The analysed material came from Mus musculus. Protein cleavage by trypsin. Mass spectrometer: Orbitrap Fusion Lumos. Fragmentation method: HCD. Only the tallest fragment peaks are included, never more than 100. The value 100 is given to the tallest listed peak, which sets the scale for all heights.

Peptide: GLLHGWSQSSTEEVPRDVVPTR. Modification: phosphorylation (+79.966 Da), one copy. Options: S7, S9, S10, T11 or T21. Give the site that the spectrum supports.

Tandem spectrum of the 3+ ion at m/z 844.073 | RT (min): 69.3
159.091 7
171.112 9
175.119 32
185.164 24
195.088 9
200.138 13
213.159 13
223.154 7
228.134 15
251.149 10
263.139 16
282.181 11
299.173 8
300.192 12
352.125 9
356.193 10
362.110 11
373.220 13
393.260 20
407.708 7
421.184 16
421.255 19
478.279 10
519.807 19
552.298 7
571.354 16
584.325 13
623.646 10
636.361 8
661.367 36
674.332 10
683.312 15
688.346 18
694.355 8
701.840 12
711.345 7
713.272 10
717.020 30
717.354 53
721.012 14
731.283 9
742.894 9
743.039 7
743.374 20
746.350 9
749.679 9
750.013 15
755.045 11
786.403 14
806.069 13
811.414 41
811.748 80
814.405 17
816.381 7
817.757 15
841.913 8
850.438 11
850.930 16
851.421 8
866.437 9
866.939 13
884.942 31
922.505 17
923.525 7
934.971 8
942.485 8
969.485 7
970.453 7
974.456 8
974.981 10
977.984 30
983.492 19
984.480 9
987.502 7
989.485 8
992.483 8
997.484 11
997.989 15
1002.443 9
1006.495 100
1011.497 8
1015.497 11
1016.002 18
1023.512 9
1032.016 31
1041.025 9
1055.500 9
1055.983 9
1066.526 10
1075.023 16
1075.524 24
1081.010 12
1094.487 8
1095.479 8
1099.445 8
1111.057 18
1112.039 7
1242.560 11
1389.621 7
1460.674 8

Position of the modification: S7. Written out: GLLHGWS(+79.97)QSSTEEVPRDVVPTR. The assignment to S7 agrees with y14++ at 786.403 and y15++ at 850.438, while the assignment to S9 does not. The assignment to S7 agrees with y13++ at 742.894, y14++ at 786.403 and y15++ at 850.438, while the assignment to S10 does not. ion(s): y13++ at 742.894, y14++ at 786.403 and y15++ at 850.438 | fits: S7 | does not fit: T11.

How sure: confident, 98%
Matched peaks: 175.119 [y1] | 373.220 [y3] | 571.354 [y5] | 519.807 [y9++] | 584.325 [y10++] | 742.894 [y13++] | 786.403 [y14++] | 850.438 [y15++] | 1055.500 [y18++] | 749.679 [y19+++] | 171.112 [b2] | 421.255 [b4] | 478.279 [b5] | 356.193 [y3-NH3] | 228.134 [y4-NH3++] | 922.505 [y8-NH3] | 841.913 [y15-NH3++] | 884.942 [y16-H3PO4++] | 977.984 [y17-H3PO4++] | 1006.495 [y18-H3PO4++] | 1075.023 [y19-H3PO4++] | 393.260 [a4] | 811.414 [prec-H3PO4+++] | 159.091 [imm. W] | 750.013 [y19+++ isotope] | 811.748 [prec-H3PO4+++ isotope] | 1075.524 [y19-H3PO4++ isotope]